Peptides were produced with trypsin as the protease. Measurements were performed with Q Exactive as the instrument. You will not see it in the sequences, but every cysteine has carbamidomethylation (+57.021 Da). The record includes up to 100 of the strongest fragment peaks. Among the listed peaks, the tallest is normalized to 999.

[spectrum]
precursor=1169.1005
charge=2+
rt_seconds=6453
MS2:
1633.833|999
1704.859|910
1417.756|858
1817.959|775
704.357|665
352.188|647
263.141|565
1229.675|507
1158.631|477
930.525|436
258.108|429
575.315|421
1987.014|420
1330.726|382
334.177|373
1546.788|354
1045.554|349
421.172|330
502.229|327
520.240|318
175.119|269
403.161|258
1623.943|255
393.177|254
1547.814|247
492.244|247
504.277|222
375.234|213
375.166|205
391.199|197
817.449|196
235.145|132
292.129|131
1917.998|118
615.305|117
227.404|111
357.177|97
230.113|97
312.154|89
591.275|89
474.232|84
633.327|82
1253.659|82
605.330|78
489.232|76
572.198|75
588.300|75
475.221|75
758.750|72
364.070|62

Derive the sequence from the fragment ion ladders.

Charge 2+ and m/z 1169.1005 put the neutral mass of the precursor at 2336.186 Da.

y series, C-terminal end first, starting from the mass of water plus a proton (19.018):
y1 175.119: +156.101 = R
y3 375.234: +200.115 = a gap that fits L/I + S, or T + V (order open)
y4 504.277: +129.043 = E
y5 575.315: +71.038 = A
y7 817.449: +242.134 = a gap that fits E + L/I, or K + N (order open)
y8 930.525: +113.076 = L/I
y9 1045.554: +115.029 = D
y10 1158.631: +113.077 = L/I
y11 1229.675: +71.044 = A
y12 1330.726: +101.051 = T
y13 1417.756: +87.030 = S
y14 1546.788: +129.032 = E
y16 1704.859: +158.071 = a gap that fits A + S, or G + T (order open)
y17 1817.959: +113.100 = L/I
From: last y ion; to: whole peptide (MH+); difference: 519.23 = a gap, left open

b ions in order from the N-terminus, measured from a proton (1.007):
b ion 258.108: +257.101 = a gap that fits A + W, or C(+57.02) + P, or E + Q (order open)
b ion 421.172: +163.064 = Y
b ion 520.240: +99.068 = V
b ion 633.327: +113.087 = L/I
b ion 704.357: +71.030 = A
b ion 1633.833: +929.476 = a gap, left open

The complement of y 1546.788 lies 87.06 from b 704.357: S
The complement of y 817.449 lies 113.08 from b 1633.833: L/I
The complement of y 575.315 lies 129.05 from b 1633.833: E

Combined: <gap 257.101>YVLASESTALDLLEAE<gap 200.115>R. These steps give only the mass of each gap. L stands for leucine or isoleucine, which have the same mass.

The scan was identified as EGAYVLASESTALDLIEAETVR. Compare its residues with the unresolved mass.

- EGA: calculated 257.101, observed 257.101
- TV: calculated 200.116, observed 200.115
Its calculated mass is 2336.175 Da, and the precursor gives 2336.186.

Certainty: very high, 99%
Marked peaks:
| m/z | ion |
|---|---|
| 175.119 | y1 |
| 230.113 | a3 |
| 235.145 | internal YV-CO |
| 258.108 | b3 |
| 263.141 | internal YV |
| 292.129 | internal GAY |
| 334.177 | internal AYV |
| 375.234 | y3 |
| 391.199 | internal GAYV |
| 393.177 | a4 |
| 403.161 | b4-H2O |
| 421.172 | b4 |
| 492.244 | a5 |
| 502.229 | b5-H2O |
| 504.277 | y4 |
| 520.240 | b5 |
| 575.315 | y5 |
| 605.330 | a6 |
| 633.327 | b6 |
| 704.357 | b7 |
| 817.449 | y7 |
| 930.525 | y8 |
| 1045.554 | y9 |
| 1158.631 | y10 |
| 1229.675 | y11 |
| 1330.726 | y12 |
| 1417.756 | y13 |
| 1546.788 | y14 |
| 1633.833 | b16 |
| 1704.859 | y16 |
| 1817.959 | y17 |